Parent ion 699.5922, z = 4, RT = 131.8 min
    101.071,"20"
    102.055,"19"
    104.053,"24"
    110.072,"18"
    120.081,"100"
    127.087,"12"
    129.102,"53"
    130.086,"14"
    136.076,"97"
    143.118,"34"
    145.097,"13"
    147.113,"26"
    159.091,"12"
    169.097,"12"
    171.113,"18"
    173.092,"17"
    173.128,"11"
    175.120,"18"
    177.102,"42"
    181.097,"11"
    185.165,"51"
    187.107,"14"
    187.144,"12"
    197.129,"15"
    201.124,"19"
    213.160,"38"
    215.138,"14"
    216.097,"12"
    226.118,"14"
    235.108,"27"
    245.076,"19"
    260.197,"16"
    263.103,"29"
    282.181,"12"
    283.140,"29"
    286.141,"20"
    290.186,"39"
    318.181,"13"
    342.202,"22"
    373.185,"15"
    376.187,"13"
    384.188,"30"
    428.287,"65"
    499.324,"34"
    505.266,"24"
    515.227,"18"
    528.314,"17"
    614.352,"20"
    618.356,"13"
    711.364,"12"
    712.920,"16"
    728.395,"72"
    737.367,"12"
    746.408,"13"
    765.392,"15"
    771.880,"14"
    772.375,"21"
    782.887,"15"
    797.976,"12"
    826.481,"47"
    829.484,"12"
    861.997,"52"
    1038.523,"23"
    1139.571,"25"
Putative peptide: IVEYLQSYDEITAMTGD(-18.01)GVNDAPALK - likely
Assignments: immonium Q 101.071, immonium E 102.055, immonium M 104.053, y1-H2O 129.102, y1-NH3 130.086, immonium Y 136.076, y1 147.113, a2 185.165, b2 213.160, y2 260.197, int(PAL) 282.181, b3 342.202, y4 428.287, y5 499.324, b4 505.266, y6 614.352, b5 618.356, y7-NH3 711.364, y7 728.395, b6 746.408, y11 1038.523, y12 1139.571

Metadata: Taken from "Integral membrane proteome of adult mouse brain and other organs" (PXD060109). organism=Mus musculus. Recorded for this sample: genotype: wild type; material: skeletal muscle; extract: integral membrane fraction (carbonate-extracted); time: adult. The sample was digested using trypsin.